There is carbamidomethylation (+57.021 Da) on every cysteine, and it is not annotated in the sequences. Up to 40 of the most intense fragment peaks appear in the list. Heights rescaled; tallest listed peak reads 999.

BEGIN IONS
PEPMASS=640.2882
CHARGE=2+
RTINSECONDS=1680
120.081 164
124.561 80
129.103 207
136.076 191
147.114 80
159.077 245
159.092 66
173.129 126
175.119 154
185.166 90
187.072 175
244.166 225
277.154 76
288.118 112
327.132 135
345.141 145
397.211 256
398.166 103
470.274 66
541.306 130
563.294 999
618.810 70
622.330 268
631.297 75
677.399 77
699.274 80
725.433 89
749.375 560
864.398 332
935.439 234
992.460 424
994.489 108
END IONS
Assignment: DATGADWPAYGR (prob. 99%)
Mods: none
Chemical formula: C56H78N16O19
Theoretical neutral mass: 1278.5629 Da
Precursor mass error: -0.8 ppm
Bond coverage: 7 of 11
Precursor neutral mass: 1278.562 Da
Fragment ions: 136.076 is imm. Y | 159.077 is a2 | 159.092 is imm. W | 175.119 is y1 | 187.072 is b2 | 288.118 is b3 | 327.132 is b4-H2O | 345.141 is b4 | 398.166 is b5-H2O | 563.294 is y5 | 699.274 is b7-H2O | 749.375 is y6 | 864.398 is y7 | 935.439 is y8 | 992.460 is y9

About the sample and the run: Protein cleavage by trypsin. Instrument used: LTQ Orbitrap Elite. Fragmentation used: HCD.